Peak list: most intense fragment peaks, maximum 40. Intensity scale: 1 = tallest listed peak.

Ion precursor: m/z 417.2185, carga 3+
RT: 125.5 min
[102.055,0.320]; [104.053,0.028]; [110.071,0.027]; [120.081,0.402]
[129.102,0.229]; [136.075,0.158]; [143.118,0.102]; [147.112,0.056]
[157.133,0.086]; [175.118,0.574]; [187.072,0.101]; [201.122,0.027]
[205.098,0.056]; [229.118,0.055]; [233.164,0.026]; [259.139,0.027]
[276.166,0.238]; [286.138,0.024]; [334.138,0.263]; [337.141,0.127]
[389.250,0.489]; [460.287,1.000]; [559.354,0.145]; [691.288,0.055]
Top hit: FGEVEEVALTR (prob. 0.99)
Calculated mass: 1248.6350 Da; Share of listed intensity explained: 82%; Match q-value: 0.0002; Protein: Acetyltransferase component of pyruvate dehydrogenase complex (aceF, Q88QZ6); Protein's organism: Pseudomonas putida
What each peak is: 460.287 (y4+); 175.118 (y1+); 389.250 (y3+); 120.081 (immonium F); 102.055 (immonium E); 334.138 (b3+); 276.166 (y2+); 559.354 (y5+); 187.072 (int. GE); 205.098 (b2+); 691.288 (b6+); 229.118 (int. EV); 259.139 (y2-NH3+); 201.122 (int. EV-CO); 286.138 (int. GEV)

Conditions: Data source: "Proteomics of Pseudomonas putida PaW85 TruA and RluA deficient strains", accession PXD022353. Source species: Pseudomonas putida KT2440. Sample details: strain: PaW85 (KT2440 isogenic); material: whole cells; genotype: wild type; medium: M9 glucose + casamino acids; time: mid-log phase. The proteins underwent trypsin digestion. The instrument used was LTQ Orbitrap XL.